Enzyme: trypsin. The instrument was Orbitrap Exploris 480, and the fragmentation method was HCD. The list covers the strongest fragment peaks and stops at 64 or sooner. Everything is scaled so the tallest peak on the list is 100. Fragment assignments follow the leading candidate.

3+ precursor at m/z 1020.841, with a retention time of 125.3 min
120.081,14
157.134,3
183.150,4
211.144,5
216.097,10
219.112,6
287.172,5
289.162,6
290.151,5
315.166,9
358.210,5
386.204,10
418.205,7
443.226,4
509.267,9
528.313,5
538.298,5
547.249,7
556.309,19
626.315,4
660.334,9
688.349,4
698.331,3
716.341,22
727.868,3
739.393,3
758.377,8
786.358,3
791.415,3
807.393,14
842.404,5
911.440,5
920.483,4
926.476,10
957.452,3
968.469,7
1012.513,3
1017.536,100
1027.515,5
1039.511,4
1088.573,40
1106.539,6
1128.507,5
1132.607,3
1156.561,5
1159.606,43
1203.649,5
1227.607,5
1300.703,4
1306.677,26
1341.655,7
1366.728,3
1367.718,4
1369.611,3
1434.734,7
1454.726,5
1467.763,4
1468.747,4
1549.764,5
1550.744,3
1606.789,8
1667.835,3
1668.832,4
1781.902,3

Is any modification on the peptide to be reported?
Modified: yes (carbamidomethylation on C8).

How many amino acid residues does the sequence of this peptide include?
It has 31 residues.

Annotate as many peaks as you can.
289.16 [y3]; 418.21 [y4]; 547.25 [y5]; 660.33 [y6]; 807.39 [y7]; 920.48 [y8]; 1017.54 [y9]; 509.27 [y9²⁺]; 1088.57 [y10]; 1159.61 [y11]; 1306.68 [y12]; 1434.73 [y14]; 1549.76 [y15]; 1606.79 [y16]; 216.10 [b3]; 315.17 [b4]; 386.20 [b5]; 443.23 [b6]; 556.31 [b7]; 716.34 [b8]; 926.48 [b10]; 1027.52 [b11]; 1156.56 [b12]; 1227.61 [b13]; 1341.66 [b14]; 1454.73 [b15]; 538.30 [b7-H2O]; 698.33 [b8-H2O]; 287.17 [a4]; 358.21 [a5]; 528.31 [a7]; 688.35 [a8]; 183.15 [int(PI-CO)]; 211.14 [int(PI)]; 219.11 [int(AF)]; 290.15 [int(AFA)]; 626.32 [int(PITEAN)]; 120.08 [Imm-F]

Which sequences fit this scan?
SGAVAGLC[Carbamidomethyl]PITEANLGDGAFAAPLFLEEGGR, 99%
Probable second peptide in the scan: QMIAETYADLLSSVIEEK/2 at m/z 1020.51, with 791.42 [y7]; 1132.61 [y10]; 1203.65 [y11]; 1467.76 [y13]; 1667.84 [y15]